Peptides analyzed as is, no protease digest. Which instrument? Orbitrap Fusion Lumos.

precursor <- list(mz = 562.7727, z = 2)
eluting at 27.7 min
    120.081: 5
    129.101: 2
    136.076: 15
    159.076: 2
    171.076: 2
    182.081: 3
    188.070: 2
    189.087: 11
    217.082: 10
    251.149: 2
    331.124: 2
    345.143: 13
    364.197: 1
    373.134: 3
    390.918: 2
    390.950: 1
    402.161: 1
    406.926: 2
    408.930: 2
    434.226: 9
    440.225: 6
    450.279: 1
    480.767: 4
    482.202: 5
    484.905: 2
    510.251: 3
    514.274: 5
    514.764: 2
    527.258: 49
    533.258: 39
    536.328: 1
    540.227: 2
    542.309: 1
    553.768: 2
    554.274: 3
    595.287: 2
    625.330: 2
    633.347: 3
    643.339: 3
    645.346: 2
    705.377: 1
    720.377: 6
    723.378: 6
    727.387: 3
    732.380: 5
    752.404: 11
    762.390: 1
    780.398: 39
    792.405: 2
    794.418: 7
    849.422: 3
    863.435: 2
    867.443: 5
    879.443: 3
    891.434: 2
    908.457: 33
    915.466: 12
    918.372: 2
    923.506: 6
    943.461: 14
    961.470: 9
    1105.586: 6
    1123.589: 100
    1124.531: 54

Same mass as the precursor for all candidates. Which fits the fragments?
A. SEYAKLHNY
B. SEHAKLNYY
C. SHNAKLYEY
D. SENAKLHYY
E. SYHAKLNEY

Final answer: D, SENAKLHYY. The b and y ions that match come to 4 for A, 6 for B, 2 for C, 13 for D and 2 for E.

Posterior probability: 0.99
Labelled peaks: [(182.081, "y1"), (345.143, "y2"), (482.202, "y3"), (595.287, "y4"), (723.378, "y5"), (794.418, "y6"), (908.457, "y7"), (217.082, "b2"), (331.124, "b3"), (402.161, "b4"), (643.339, "b6"), (780.398, "b7"), (943.461, "b8"), (891.434, "y7-NH3"), (510.251, "y8-H2O 2+"), (625.330, "b6-H2O"), (762.390, "b7-H2O"), (189.087, "a2"), (752.404, "a7"), (915.466, "a8"), (553.768, "precursor-H2O 2+"), (1124.531, "precursor"), (450.279, "internal-AKLH"), (542.309, "internal-KLHY"), (136.076, "Y immonium")]